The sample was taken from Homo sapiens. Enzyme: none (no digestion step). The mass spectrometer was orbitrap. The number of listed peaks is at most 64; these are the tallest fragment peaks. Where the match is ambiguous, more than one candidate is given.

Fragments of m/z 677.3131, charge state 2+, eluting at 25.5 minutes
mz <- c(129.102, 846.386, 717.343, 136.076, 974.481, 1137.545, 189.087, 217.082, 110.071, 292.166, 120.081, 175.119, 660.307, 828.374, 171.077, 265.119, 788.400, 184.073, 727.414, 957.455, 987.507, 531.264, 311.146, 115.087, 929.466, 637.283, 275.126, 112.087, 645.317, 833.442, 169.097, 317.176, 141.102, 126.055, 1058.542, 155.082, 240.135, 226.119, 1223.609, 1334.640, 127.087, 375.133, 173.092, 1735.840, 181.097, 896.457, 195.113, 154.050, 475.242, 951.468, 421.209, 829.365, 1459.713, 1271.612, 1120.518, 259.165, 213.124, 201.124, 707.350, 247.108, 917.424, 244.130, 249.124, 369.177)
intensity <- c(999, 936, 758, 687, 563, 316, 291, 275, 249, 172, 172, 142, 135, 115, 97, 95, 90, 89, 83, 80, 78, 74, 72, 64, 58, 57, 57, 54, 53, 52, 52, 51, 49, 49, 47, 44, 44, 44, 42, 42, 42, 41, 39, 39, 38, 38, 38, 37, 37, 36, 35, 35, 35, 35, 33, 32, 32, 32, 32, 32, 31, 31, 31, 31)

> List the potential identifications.
SEYKEGGQRNW
Probability correct: 0.99

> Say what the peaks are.
475.24 y3; 717.34 y6; 846.39 y7; 974.48 y8; 1137.55 y9; 217.08 b2; 637.28 b5; 828.37 y7-H2O; 829.37 y7-NH3; 957.46 y8-NH3; 1120.52 y9-NH3; 189.09 a2; 292.17 internal YK; 421.21 internal EYK; 112.09 imm. R-NH3; 136.08 imm. Y

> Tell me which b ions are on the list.
b2 and b5.